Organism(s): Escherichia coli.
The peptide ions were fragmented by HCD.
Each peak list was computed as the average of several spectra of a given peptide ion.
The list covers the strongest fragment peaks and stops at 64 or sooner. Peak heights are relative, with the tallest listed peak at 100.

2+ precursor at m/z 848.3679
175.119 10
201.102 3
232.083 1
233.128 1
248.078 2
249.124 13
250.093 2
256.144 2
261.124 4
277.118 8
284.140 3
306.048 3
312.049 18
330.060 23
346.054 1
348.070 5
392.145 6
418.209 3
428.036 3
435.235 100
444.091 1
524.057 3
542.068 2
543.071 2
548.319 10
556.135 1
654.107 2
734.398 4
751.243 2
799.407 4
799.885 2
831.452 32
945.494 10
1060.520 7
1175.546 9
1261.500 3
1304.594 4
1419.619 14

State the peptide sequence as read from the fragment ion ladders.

Precursor (2+) at m/z 848.3679: neutral mass 1694.721 Da.

y series | from C-terminus | start H2O + H+ (19.018):
y1 175.119: +156.101 = R
y3 435.235: +260.116 = tentatively L/I + M(+15.99), or P + Y, order unknown
y4 548.319: +113.084 = L/I
y5 734.398: +186.079 = W
y6 831.452: +97.054 = P
y7 945.494: +114.042 = N
y8 1060.520: +115.026 = D
y9 1175.546: +115.026 = D
y10 1304.594: +129.048 = E
y11 1419.619: +115.025 = D
What remains between the final y ion and the whole peptide (MH+)? 276.11 = tentatively E + F, order unknown

b ions, from the N-terminus, starting at a proton (1.007):
b2 277.118: +276.111 = tentatively E + F, order unknown
b3 392.145: +115.027 = D
b ion 751.243: +359.098 = residues not identified by this step
b ion 1261.500: +510.257 = residues not identified by this step
From: last b ion; to: whole peptide (MH+ - H2O); difference: 416.22 = residues not identified by this step

Partial sequence: [276.111]DEDDNPWL[260.116]R. L stands for leucine or isoleucine, which have the same mass.

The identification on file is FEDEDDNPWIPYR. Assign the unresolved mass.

Gap 276.111 -> FE (276.111)
Gap 260.116 -> PY (260.116)
The peptide's calculated mass is 1694.721 Da.

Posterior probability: 99%
Explained peaks:
175.119: y1
435.235: y3
548.319: y4
734.398: y5
831.452: y6
945.494: y7
1060.520: y8
1175.546: y9
1304.594: y10
1419.619: y11
277.118: b2
392.145: b3
751.243: b6
1261.500: b10
418.209: y3-17
249.124: a2
233.128: int PY-28
256.144: int PW-28
261.124: int PY
284.140: int PW